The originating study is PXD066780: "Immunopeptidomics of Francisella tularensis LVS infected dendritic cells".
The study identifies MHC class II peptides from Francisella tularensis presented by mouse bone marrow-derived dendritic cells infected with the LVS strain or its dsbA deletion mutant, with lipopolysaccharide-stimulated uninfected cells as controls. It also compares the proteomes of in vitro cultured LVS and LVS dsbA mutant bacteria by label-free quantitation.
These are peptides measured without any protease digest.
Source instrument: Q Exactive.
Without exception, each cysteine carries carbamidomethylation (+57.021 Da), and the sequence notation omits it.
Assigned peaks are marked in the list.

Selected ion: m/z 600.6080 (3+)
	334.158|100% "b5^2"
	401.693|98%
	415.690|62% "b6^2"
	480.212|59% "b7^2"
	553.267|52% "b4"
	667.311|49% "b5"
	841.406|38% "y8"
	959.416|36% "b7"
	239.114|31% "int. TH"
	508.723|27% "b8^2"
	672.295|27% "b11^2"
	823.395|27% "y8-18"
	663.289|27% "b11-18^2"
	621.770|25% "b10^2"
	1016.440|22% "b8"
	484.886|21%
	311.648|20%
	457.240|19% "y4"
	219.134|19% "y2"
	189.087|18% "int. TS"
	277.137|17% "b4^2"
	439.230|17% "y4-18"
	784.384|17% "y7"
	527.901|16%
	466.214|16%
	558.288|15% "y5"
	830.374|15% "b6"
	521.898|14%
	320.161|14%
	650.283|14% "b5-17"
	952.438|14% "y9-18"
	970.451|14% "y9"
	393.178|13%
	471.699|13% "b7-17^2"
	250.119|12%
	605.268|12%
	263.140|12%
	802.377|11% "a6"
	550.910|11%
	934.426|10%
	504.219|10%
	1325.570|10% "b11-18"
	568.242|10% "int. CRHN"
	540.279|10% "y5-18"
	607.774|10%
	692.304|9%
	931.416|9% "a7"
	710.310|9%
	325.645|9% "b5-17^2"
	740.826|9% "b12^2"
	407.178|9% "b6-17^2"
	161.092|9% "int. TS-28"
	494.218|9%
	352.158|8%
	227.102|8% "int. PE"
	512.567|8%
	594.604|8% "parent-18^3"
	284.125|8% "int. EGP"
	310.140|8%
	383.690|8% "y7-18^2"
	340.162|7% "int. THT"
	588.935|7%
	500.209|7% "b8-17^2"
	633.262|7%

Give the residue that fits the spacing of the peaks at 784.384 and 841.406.
Observed 57.022, residue mass 57.021, matched to glycine (G).

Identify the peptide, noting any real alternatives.
VCRHNYEGPETHTSL - secure, 99%

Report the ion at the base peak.
m/z 334.158 is due to b5^2, that is, the first 5 residues (VCRHN), charge 2+.

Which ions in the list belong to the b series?
b4, b5, b6, b7, b8, b10, b11 and b12.

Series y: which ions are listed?
y2, y4, y5, y7, y8 and y9.

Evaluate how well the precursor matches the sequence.
The mass error is -1.9 ppm, as the calculated m/z is 600.6092.